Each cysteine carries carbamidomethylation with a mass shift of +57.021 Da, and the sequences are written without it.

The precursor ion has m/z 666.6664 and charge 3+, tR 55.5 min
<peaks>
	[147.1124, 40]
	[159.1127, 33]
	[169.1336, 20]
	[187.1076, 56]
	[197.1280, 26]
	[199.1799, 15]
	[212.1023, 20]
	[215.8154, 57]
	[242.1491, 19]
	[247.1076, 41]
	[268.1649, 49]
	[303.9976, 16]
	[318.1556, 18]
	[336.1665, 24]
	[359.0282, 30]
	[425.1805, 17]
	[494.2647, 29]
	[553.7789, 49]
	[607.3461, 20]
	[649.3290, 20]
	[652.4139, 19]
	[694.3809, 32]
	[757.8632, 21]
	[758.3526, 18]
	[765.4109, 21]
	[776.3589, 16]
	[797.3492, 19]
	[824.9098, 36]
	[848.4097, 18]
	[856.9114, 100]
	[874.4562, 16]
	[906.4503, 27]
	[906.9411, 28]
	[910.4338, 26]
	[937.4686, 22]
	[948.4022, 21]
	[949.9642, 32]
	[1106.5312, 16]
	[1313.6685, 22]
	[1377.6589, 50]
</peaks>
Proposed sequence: VSVPTHPEDVGDASLTM(ox)VK
Estimated confidence: 99%
Chemical formula: C85H140N22O31S; Theoretical neutral mass: 1996.9776 Da; Bond coverage: 11 of 18; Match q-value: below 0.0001; Source protein: Versican core protein (VCAN, P81282); Residues: 102-120; Taxon: Bos taurus; Precursor neutral mass: 1996.977 Da; Residues the ladder does not order: P4-T5, P7-V10, G11-D12, T16-V18
Peak assignments:
147.1124 y1
494.2647 y4
607.3461 y5
694.3809 y6
765.4109 y7
937.4686 y9
1377.6589 y13
757.8632 y14^2
856.9114 y16^2
906.4503 y17^2
949.9642 y18^2
187.1076 b2
824.9098 y16-64^2
268.1649 b3-18
159.1127 a2
169.1336 int VP-28
197.1280 int VP
318.1556 int PTH-18
336.1665 int PTH

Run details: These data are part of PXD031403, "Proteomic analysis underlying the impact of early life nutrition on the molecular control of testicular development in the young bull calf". Organism: Bos taurus. Experimental condition: material: testes parenchyma. Cleaved with trypsin. Instrument and fragmentation method: Q Exactive, HCD.